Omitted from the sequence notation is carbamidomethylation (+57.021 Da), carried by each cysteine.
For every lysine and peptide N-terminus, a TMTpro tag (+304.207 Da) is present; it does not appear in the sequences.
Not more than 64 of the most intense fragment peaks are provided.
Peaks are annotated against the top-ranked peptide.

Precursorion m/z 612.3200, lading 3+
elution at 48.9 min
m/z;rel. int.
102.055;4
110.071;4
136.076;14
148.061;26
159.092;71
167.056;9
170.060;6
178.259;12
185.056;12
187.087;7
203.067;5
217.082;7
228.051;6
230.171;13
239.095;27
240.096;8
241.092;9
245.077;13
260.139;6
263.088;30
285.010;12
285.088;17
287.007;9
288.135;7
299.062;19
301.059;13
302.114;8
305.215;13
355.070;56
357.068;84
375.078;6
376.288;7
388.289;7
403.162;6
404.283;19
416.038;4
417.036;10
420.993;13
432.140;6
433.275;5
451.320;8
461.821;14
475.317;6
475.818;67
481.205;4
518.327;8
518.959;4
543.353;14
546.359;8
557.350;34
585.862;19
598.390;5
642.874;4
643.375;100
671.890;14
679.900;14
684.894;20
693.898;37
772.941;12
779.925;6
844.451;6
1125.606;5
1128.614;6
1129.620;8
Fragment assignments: 643.375 [b(6)++] | 159.092 [immonium W] | 475.818 [b(3)++] | 693.898 [b(7)++] | 557.350 [b(4)++] | 263.088 [y(2)] | 148.061 [y(1)] | 684.894 [b(7)-H2O++] | 585.862 [b(5)++] | 404.283 [b(1)] | 136.076 [immonium Y] | 305.215 [cleaved tag] | 245.077 [y(2)-H2O] | 518.327 [b(2)] | 302.114 [int(WD)] | 376.288 [a(1)] | 288.135 [int(TW)] | 217.082 [int(DT)] | 260.139 [int(TW-CO)] | 844.451 [b(9)++] | 403.162 [int(DTW)] | 102.055 [immonium E]
Peptide: VNKYGDTWDE [99%]
Modifications: only the fixed ones
Molecular formula: C70[13C]14H125N15[15N]4O26
Monoisotopic mass: 1833.9394 Da
Cleavages seen: 9 of 9
From protein: OCIA domain-containing protein 1 (Ociad1, Q9CRD0)
Residues: 238-247
Observed mass: 1833.938 Da

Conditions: The biological material was derived from Mus musculus. Sample conditions: material: heart. The digesting enzyme was trypsin. MS2 spectra: HCD, acquired on Orbitrap Fusion Lumos.